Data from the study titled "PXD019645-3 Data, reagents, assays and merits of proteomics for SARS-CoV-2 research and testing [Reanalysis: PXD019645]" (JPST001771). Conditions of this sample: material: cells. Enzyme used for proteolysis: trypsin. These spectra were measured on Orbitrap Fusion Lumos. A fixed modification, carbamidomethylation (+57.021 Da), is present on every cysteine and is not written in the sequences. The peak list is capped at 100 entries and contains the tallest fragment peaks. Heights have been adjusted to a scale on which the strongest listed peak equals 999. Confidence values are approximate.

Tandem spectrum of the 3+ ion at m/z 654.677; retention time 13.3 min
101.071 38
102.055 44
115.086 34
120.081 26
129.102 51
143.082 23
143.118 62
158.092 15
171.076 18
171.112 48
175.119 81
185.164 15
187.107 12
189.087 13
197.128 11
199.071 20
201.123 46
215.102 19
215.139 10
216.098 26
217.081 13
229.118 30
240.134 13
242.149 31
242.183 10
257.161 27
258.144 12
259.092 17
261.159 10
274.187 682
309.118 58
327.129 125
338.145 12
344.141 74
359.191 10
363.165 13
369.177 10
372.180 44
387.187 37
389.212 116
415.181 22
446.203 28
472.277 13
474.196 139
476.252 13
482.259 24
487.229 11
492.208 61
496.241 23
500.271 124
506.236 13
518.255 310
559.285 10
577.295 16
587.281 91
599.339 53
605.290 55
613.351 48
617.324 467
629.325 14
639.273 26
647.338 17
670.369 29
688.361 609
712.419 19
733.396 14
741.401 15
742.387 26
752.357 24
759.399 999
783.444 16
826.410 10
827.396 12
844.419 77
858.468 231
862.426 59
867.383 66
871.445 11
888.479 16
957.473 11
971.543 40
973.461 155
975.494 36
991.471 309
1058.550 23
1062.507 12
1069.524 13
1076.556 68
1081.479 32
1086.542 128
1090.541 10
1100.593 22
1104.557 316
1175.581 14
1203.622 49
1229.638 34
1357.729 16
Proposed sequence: ESQFLKEELVAAVEDVR
Probability correct: 99%
Formula: C86H140N22O30
Share of listed intensity explained: 87%
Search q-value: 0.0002
Observed mass: 1961.009 Da
Interpreted peaks:
175.119  y1+
274.187  y2+
389.212  y3+
518.255  y4+
617.324  y5+
688.361  y6+
759.399  y7+
858.468  y8+
971.543  y9+
1100.593  y10+
1229.638  y11+
1357.729  y12+
217.081  b2+
492.208  b4+
605.290  b5+
862.426  b7+
991.471  b8+
496.241  b8++
1104.557  b9+
1203.622  b10+
158.092  y1-NH3+
257.161  y2-NH3+
670.369  y12-H2O++
199.071  b2-H2O+
327.129  b3-H2O+
474.196  b4-H2O+
587.281  b5-H2O+
844.419  b7-H2O+
973.461  b8-H2O+
487.229  b8-H2O++
1086.542  b9-H2O+
629.325  b11-NH3++
102.055  a1+
189.087  a2+
577.295  a5+
1076.556  a9+
115.086  int AA-CO
143.082  int AA
143.118  int VA-CO
171.112  int VA
187.107  int DV-CO
201.123  int VE-CO
215.102  int DV
216.098  int SQ
229.118  int VE
240.134  int KE-H2O
242.149  int VAA
258.144  int KE
259.092  int EE
261.159  int FL
363.165  int SQF
369.177  int KEE-H2O
387.187  int KEE
415.181  int AVED
476.252  int SQFL
500.271  int LKEE
101.071  immonium Q
120.081  immonium F